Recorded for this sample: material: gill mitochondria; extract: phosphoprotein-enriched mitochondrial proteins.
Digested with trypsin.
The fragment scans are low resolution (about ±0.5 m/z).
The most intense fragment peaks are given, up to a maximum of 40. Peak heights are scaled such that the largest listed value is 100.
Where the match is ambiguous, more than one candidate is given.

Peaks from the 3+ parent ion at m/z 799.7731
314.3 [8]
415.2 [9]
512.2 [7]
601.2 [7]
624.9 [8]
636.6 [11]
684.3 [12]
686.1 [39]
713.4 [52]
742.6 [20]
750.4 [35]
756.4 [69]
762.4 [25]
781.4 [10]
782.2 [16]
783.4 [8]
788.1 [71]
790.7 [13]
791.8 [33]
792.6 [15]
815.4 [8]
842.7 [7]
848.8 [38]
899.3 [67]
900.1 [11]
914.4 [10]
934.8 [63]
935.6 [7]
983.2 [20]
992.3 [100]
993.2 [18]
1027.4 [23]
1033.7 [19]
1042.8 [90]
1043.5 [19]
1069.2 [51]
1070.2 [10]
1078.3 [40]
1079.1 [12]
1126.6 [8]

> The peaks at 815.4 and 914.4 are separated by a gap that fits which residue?
They sit 99.0 apart, and that matches valine (V) (residue mass 99.1).

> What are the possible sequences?
- (ac)-AEATDATLVLVTGAGGFIATHIVK (prob. 99%)

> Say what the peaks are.
- 314.3: b3
- 415.2: b4
- 512.2: b5-H2O
- 601.2: b6
- 636.6: y13++
- 684.3: b7-H2O
- 686.1: y14++
- 742.6: y15++
- 762.4: y23+++
- 781.4: y7
- 791.8: y16++
- 815.4: b8
- 848.8: y17++
- 899.3: y18++
- 914.4: b9
- 934.8: y19++
- 983.2: y20-H2O++
- 992.3: y20++
- 1027.4: b10
- 1033.7: y21-H2O++
- 1042.8: y21++ or y10
- 1078.3: y22++
- 1126.6: b11